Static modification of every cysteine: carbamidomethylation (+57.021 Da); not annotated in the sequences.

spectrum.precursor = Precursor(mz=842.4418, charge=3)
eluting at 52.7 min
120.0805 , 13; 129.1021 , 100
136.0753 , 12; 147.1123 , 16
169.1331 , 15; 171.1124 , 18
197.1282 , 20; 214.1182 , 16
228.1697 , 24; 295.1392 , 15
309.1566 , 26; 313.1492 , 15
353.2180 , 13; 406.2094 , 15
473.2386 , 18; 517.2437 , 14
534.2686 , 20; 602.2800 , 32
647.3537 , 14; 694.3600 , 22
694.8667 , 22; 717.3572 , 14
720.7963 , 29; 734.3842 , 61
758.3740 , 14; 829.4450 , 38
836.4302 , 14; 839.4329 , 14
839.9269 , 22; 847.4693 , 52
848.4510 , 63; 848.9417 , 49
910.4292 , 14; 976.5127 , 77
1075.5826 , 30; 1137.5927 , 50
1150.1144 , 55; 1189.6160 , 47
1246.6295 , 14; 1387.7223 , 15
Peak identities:
129.10  y1-H2O
976.51  y8
734.38  y6
847.47  y7
1137.59  b10
1189.62  y10
829.45  b7
602.28  PVFEE internal
1075.58  y9
309.16  PPN internal
228.17  b2
694.87  y12++ 13C
839.93  y15-NH3++
694.36  y12++
534.27  y4
197.13  PV internal
473.24  PVFE internal
147.11  y1
214.12  NV internal
406.21  y3
1387.72  y12
313.15  NPT internal
169.13  PV-CO internal
295.14  NPT-H2O internal
836.43  precursor-NH3+++
839.43  b15++
717.36  y6-NH3
647.35  y5
517.24  y4-NH3
120.08  immonium F
Proposed peptide: VKPVFEEPPNPTNVEISLQQMK via the M+1 peak
Probability: 0.90
Modifications: none
Formula: C113H182N28O35S
Theoretical neutral mass: 2523.3043 Da
Explained intensity: 75%

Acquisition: Taxon: Homo sapiens. Enzymatic digestion was performed using trypsin. Fragmentation: HCD.